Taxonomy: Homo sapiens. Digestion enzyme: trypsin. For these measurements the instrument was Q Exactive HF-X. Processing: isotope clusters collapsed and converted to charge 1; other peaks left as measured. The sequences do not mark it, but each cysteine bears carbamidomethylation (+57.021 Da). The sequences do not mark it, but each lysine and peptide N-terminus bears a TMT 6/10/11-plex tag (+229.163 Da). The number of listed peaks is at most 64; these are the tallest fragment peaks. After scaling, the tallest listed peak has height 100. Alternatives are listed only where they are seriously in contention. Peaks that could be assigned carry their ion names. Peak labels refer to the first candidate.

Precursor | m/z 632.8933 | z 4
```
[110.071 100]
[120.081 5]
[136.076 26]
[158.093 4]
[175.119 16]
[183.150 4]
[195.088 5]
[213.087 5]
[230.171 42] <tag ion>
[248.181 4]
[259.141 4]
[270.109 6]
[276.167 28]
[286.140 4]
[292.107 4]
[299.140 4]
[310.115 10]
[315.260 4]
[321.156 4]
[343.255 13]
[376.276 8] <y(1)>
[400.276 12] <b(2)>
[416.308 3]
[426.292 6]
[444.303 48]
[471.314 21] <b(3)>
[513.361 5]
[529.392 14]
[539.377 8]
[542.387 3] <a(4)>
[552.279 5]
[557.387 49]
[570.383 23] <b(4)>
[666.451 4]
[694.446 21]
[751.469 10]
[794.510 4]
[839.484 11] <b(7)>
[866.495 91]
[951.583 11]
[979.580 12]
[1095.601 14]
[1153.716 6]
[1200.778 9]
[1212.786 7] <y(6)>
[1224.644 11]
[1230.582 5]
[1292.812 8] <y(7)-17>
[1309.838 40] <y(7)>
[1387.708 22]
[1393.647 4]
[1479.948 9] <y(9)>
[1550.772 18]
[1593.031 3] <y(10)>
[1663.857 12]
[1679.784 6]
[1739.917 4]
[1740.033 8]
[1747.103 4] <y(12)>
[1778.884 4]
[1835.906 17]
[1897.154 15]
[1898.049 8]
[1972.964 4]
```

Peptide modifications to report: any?
Modifications to report: none.

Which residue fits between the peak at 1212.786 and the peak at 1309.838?
Subtraction gives 97.052, which matches the residue mass of proline (P) (97.053).

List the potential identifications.
1. GLAVPDGPLGLPPKPERK, probability 0.95